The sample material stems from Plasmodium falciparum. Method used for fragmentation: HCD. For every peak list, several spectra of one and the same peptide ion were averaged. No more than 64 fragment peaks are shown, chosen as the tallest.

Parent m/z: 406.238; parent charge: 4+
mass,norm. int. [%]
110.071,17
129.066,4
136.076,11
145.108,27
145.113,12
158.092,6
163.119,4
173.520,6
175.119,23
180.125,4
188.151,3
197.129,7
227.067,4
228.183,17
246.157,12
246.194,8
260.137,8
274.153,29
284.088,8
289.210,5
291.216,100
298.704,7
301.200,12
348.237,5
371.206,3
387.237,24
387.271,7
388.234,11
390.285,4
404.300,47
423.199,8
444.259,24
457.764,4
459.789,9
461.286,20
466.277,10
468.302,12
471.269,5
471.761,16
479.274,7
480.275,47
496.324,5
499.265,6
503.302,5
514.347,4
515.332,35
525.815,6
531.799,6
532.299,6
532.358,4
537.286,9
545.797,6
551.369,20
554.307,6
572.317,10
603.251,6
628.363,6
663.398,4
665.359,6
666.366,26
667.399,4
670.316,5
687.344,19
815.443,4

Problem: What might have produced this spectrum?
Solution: (itraq4)-ELGQDK(itraq4)MQIK(itraq4)
Probability correct: 0.99

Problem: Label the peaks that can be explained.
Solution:
mz,ion
145.108,intact tag
246.157,a1
274.153,b1
291.216,y1
387.237,b2
387.271,y2-NH3
388.234,internal DK(itraq4)
404.300,y2
444.259,b3
459.789,y5-NH3^2
468.302,y5^2
471.269,b6-H2O^2
471.761,b6-NH3^2
480.275,b6^2
514.347,y3-H2O
515.332,y3-NH3
525.815,y6^2
532.299,internal K(itraq4)MQ
532.358,y3
537.286,b7-NH3^2
545.797,b7^2
554.307,b4-H2O
572.317,b4
663.398,y4
666.366,b9^2
670.316,b5-NH3
687.344,b5

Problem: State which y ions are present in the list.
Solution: y1, y2, y3, y4, y5 and y6.

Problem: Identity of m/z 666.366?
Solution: m/z: 666.366 | Ion: b9^2 | Description: the first 9 residues (ELGQDKMQI), charge 2+

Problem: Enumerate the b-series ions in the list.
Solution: b1, b2, b3, b4, b5, b6, b7 and b9.